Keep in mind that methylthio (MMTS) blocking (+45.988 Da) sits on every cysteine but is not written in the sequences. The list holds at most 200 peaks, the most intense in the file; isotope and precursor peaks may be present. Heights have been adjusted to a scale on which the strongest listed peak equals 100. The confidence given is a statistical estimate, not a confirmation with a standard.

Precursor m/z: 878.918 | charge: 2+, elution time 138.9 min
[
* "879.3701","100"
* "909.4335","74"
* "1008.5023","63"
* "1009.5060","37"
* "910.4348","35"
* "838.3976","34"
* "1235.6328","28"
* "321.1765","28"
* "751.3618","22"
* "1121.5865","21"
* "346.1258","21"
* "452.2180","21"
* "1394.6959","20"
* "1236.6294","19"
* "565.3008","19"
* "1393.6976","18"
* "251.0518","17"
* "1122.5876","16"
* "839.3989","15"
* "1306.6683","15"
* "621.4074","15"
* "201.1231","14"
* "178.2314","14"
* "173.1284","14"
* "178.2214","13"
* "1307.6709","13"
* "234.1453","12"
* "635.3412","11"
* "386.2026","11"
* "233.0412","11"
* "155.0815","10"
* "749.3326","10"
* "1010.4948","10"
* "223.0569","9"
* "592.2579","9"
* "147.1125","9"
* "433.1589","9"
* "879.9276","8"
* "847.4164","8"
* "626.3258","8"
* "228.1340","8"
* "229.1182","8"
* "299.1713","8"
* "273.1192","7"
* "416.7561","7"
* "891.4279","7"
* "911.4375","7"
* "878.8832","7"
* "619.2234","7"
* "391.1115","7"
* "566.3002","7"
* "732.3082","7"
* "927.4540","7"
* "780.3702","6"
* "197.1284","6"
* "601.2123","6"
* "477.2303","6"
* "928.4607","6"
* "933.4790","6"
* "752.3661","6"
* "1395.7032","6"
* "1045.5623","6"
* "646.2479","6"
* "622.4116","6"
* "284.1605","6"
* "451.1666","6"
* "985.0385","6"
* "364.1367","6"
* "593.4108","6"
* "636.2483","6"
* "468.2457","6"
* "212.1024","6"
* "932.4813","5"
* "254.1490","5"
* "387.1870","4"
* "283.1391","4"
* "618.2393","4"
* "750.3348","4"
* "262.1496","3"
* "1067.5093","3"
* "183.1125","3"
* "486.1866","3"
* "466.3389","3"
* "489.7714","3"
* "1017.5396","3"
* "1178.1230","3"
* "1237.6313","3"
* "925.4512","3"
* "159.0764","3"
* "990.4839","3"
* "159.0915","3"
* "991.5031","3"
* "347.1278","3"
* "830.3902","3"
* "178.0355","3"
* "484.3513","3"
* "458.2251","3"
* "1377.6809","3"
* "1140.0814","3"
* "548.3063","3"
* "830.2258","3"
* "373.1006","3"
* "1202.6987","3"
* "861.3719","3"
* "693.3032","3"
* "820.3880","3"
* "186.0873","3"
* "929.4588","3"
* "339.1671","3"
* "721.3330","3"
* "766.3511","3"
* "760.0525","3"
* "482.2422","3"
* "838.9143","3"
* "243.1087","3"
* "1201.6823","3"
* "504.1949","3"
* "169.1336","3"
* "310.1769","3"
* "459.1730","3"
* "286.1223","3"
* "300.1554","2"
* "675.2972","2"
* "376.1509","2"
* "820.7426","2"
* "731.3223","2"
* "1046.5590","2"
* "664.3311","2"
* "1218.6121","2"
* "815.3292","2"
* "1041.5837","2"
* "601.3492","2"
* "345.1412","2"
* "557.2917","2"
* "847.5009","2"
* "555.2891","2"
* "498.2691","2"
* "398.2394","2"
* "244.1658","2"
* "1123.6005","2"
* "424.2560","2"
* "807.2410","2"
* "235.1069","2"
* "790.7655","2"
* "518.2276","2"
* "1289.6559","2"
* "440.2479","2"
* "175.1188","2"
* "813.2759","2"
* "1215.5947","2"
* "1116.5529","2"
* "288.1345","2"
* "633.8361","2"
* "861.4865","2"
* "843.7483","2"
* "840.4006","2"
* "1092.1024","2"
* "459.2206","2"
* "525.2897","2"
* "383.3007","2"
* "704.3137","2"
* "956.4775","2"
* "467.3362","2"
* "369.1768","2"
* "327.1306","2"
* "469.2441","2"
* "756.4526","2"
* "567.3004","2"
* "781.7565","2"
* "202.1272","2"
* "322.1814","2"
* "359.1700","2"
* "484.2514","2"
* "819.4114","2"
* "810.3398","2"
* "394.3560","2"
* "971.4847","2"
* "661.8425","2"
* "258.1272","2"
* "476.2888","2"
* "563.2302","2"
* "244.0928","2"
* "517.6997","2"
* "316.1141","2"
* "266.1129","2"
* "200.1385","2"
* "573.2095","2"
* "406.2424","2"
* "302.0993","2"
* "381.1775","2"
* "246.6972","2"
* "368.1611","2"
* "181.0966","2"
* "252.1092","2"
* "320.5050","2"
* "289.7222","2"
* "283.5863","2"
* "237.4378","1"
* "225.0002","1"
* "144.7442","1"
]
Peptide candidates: {"CTLSANLVASGELMSSK": "very high"}
Modified residues: only the fixed ones
Formula: C71H125N19O26S3
Bond coverage: 14 of 16
Source protein: U5 small nuclear ribonucleoprotein 200 kDa helicase (Snrnp200, Q6P4T2)
Position in protein: 238-254
Protein's organism: Mus musculus
Stretches of unproven order: C1-T2, G11-E12
Peak identities: 909.4335 -> y9, 1008.5023 -> y10, 1009.5060 -> y10 M+1, 910.4348 -> y9 M+1, 838.3976 -> y8, 1235.6328 -> y12, 321.1765 -> y3, 751.3618 -> y7, 1121.5865 -> y11, 346.1258 -> b3-H2O, 452.2180 -> y4, 1394.6959 -> y14 M+1, 1236.6294 -> y12 M+1, 565.3008 -> y5, 1393.6976 -> y14, 251.0518 -> b2, 1122.5876 -> y11 M+1, 839.3989 -> y8 M+1, 1306.6683 -> y13, 201.1231 -> int LS, 173.1284 -> int LS-CO, 1307.6709 -> y13 M+1, 234.1453 -> y2, 386.2026 -> int LSAN, 233.0412 -> b2-H2O, 749.3326 -> b7, 223.0569 -> a2, 147.1125 -> y1, 433.1589 -> b4-H2O, 228.1340 -> int NL, 299.1713 -> int ANL, 273.1192 -> int SAN, 891.4279 -> y9-H2O, 911.4375 -> y9 M+2, 619.2234 -> b6-NH3, 566.3002 -> y5 M+1, 732.3082 -> b7-NH3, 752.3661 -> y7 M+1, 1395.7032 -> y14 M+2, 451.1666 -> b4, 364.1367 -> b3, 636.2483 -> b6, 387.1870 -> int SGEL, 618.2393 -> b6-H2O, 750.3348 -> b7 M+1, 183.1125 -> int LS-H2O, 1237.6313 -> y12 M+2, 159.0764 -> int SA, 990.4839 -> y10-H2O, 347.1278 -> b3-H2O M+1, 830.3902 -> b8-H2O, 820.3880 -> y8-H2O, 186.0873 -> int AN, 721.3330 -> a7, 504.1949 -> b5-H2O, 300.1554 -> int GEL, 731.3223 -> b7-H2O, 1218.6121 -> y12-NH3, 345.1412 -> int ASGE, 398.2394 -> int ANLV, 1123.6005 -> y11 M+2, 840.4006 -> y8 M+2, 567.3004 -> y5 M+2, 202.1272 -> int LS M+1, 322.1814 -> y3 M+1, 200.1385 -> int NL-CO

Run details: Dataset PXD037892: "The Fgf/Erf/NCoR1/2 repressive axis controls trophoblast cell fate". The material is from Mus musculus. Experimental condition: strain: TSGFP trophoblast stem cell line; material: trophoblast stem cells; genotype: Tbl1x-3xFlag overexpression; treatment: PD0325901; dose: 3 µM; extract: anti-FLAG co-immunoprecipitation of nuclear extract, on-bead digest; method: Orbitrap Fusion Lumos. For digestion, trypsin was used. Fragmentation was carried out by HCD.